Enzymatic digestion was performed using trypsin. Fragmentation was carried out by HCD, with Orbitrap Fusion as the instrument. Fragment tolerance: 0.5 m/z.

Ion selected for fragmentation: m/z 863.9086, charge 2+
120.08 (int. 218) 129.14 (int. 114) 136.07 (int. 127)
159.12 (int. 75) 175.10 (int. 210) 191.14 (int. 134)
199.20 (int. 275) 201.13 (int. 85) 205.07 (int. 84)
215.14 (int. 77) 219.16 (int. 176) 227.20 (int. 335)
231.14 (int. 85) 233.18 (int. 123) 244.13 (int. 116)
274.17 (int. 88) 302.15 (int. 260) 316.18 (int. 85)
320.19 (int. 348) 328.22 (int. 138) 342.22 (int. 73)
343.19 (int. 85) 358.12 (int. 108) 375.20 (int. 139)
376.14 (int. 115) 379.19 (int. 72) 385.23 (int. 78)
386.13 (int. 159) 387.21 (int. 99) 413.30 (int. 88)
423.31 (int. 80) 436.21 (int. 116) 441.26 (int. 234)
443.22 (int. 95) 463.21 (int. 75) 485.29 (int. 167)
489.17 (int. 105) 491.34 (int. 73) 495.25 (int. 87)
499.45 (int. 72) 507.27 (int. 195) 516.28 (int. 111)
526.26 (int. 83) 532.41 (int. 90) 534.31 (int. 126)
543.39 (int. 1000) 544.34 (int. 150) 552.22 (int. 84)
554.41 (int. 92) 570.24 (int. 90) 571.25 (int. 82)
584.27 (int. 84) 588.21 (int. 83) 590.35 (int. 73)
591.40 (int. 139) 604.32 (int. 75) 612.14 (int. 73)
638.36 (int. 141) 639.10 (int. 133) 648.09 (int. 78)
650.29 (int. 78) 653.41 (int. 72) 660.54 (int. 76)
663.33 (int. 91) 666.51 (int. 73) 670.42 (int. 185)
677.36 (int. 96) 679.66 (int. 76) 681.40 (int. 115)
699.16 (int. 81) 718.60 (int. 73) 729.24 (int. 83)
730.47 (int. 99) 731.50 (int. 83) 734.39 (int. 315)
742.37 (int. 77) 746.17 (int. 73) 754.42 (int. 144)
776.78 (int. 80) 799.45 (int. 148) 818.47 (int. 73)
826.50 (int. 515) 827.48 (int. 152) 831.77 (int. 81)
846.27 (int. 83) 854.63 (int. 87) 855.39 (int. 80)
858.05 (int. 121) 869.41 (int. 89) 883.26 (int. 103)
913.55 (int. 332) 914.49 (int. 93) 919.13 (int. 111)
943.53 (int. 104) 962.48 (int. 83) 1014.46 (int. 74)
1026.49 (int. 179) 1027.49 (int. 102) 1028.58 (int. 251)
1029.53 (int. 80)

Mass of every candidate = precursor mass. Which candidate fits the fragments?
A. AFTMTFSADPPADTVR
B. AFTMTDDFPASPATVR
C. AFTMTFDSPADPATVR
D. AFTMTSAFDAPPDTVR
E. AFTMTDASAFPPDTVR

C.

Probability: 99%
Fragment annotation:
120.08  immonium F
175.10  y1
191.14  a2
201.13  b2-H2O
219.16  b2
274.17  y2
302.15  b3-H2O
320.19  b3
375.20  y3
423.31  a4
534.31  b5-H2O
543.39  y5
544.34  y5 13C
552.22  b5
639.10  y12²⁺
681.40  b6-H2O
826.50  y8
827.48  y8 13C
913.55  y9
914.49  y9 13C
1028.58  y10
1029.53  y10 13C